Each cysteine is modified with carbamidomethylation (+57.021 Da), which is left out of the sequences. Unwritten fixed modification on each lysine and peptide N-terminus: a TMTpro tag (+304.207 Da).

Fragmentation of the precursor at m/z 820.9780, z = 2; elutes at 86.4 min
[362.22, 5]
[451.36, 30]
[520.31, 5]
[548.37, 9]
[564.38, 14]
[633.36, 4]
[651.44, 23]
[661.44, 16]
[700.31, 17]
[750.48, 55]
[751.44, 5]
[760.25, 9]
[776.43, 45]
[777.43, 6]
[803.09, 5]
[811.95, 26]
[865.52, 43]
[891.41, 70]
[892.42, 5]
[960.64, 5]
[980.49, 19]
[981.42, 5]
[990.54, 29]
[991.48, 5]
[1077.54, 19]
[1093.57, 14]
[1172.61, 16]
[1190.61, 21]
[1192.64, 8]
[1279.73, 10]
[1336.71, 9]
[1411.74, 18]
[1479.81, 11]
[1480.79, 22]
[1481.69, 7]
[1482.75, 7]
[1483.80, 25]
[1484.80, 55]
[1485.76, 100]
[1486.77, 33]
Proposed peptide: GWLDDVSLK (prob. 99%)
Chemical formula: C63[13C]14H123N13[15N]4O21 | Theoretical neutral mass: 1639.9431 Da | Error: -1.0 ppm | Intensity explained: 60% | Cleavages seen: 8 of 8 | Protein match: Alpha-1,2-mannosidase (KY5_6162c, A0A291QH95)
Identified fragments: 891.41 b5 | 750.48 y4 | 776.43 b4 | 865.52 y5 | 451.36 y1 | 990.54 b6 | 811.95 prec-H2O^2 | 651.44 y3 | 1190.61 b8 | 980.49 y6 | 1077.54 b7 | 661.44 b3 | 1172.61 b8-H2O | 564.38 y2 | 1093.57 y7 | 1279.73 y8 | 548.37 b2 | 777.43 b4 iso1 | 362.22 b1 | 981.42 y6 iso1 | 892.42 b5 iso1 | 991.48 b6 iso1 | 520.31 a2 | 751.44 y4 iso1

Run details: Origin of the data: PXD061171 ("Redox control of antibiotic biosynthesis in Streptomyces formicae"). The analysed material came from Streptomyces formicae. Conditions of this sample: material: whole-cell biomass; medium: SFM agar; time: 5 days growth. Proteolysis: trypsin. Instrument: Orbitrap Eclipse (fragmentation by CID). Fragments were measured at unit resolution, so match them within 0.5 m/z.